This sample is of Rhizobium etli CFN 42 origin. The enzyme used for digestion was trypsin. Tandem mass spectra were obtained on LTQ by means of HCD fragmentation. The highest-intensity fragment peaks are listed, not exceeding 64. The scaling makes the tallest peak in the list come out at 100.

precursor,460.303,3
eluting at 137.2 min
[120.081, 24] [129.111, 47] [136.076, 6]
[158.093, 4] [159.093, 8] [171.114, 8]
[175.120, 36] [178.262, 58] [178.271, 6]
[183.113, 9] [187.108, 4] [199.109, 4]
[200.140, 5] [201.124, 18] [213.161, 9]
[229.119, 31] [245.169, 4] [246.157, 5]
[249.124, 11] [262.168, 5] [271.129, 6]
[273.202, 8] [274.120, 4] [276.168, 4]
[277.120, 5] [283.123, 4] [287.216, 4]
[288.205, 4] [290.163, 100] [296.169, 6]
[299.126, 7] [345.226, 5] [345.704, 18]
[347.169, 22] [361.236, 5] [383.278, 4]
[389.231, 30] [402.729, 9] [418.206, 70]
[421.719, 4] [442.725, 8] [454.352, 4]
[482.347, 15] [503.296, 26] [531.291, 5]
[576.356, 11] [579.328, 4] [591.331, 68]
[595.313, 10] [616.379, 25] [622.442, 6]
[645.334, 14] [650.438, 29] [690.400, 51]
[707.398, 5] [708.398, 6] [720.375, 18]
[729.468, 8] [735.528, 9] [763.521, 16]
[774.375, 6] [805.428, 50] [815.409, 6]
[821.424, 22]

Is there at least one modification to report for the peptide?
No modification to report.

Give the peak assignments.
175.120 [y1], 276.168 [y2], 503.296 [y4], 616.379 [y5], 729.468 [y6], 383.278 [b3], 482.347 [b4], 650.438 [b6], 763.521 [b7], 158.093 [y1-NH3], 454.352 [a4], 622.442 [a6], 735.528 [a7]

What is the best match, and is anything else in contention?
1) RLLVPAIINLTR [99%]

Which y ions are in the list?
y1, y2, y4, y5 and y6.